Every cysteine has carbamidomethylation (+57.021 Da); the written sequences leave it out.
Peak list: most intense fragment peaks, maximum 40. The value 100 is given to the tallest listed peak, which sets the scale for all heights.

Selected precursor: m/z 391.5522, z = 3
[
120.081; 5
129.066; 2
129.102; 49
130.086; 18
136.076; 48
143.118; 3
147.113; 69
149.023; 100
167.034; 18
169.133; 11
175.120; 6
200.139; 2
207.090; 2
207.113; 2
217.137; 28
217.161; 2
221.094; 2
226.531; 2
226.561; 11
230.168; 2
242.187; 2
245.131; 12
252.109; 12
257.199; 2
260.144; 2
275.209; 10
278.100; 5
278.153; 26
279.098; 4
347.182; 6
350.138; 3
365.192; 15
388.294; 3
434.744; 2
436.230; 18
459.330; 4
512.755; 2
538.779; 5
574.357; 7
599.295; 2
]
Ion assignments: {"y1": 147.113, "y2": 275.209, "y3": 388.294, "y4": 459.330, "y4^2": 230.168, "y5": 574.357, "b2": 252.109, "b3": 365.192, "b4": 436.230, "b5": 599.295, "y1-H2O": 129.102, "y1-NH3": 130.086, "y2-H2O": 257.199, "b3-H2O": 347.182, "internal IK": 242.187, "internal YD": 279.098, "internal AYD": 350.138, "Imm-Y": 136.076}
Top hit: HNLAYDAIKK (very strong)
Modifications: none
Calculated mass: 1171.6350 Da
Intensity explained: 53%
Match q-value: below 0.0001
Source protein: Beta-glucosidase/6-phospho-beta-glucosidase/beta-galactosidase (Ferpe_1843, H9UEF1)
Position in protein: 231-240
Species: Fervidobacterium pennivorans
Specificity: one end was not made by the enzyme
Order taken from the database: H1-N2

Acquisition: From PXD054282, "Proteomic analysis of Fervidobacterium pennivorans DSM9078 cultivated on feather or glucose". The material is from Fervidobacterium pennivorans DSM 9078. Experimental condition: strain: DSM 9078; genome: CP003260. Protein digestion was performed with trypsin. Instrument used: Orbitrap Exploris 480.